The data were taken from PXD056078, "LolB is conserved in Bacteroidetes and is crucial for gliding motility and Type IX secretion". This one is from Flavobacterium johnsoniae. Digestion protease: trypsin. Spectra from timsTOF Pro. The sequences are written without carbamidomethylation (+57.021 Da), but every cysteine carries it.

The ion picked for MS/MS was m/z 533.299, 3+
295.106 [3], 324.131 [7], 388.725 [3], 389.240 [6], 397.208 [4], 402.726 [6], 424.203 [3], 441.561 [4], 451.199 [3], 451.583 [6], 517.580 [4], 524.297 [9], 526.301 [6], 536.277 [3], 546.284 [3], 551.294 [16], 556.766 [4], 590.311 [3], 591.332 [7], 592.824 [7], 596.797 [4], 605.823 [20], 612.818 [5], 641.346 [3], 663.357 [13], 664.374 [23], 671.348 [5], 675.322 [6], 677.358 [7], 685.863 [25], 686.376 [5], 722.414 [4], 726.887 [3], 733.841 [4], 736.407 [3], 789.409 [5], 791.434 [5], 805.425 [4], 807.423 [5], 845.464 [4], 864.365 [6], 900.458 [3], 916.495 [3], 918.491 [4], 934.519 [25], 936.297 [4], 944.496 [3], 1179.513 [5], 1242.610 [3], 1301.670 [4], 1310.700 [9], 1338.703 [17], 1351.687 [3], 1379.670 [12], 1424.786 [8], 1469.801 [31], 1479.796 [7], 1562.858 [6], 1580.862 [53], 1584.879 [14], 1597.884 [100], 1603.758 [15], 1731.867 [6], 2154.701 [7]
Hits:
1. KVADHIGTIHHEIK | 99%
PTMs: none
Molecular formula: C71H116N22O20
Calculated mass: 1596.8736 Da
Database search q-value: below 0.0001
Precursor neutral mass: 1596.875 Da
Residues whose order the peaks leave open: A3-D4, G7-T8, I13-K14
Fragment ions: 324.131 int. ADH, 388.725 y6++, 389.240 y3, 397.208 b4-NH3, 402.726 b8-H2O++, 524.297 y9++, 526.301 y4, 551.294 b5, 592.824 y10++, 641.346 y11-H2O++, 663.357 y5, 664.374 b6, 677.358 y12-NH3++, 685.863 y12++, 726.887 y13-NH3++, 805.425 b8-NH3, 916.495 y8-H2O, 918.491 b9-NH3, 934.519 y8, 1310.700 a12, 1338.703 b12, 1469.801 y13, 1597.884 p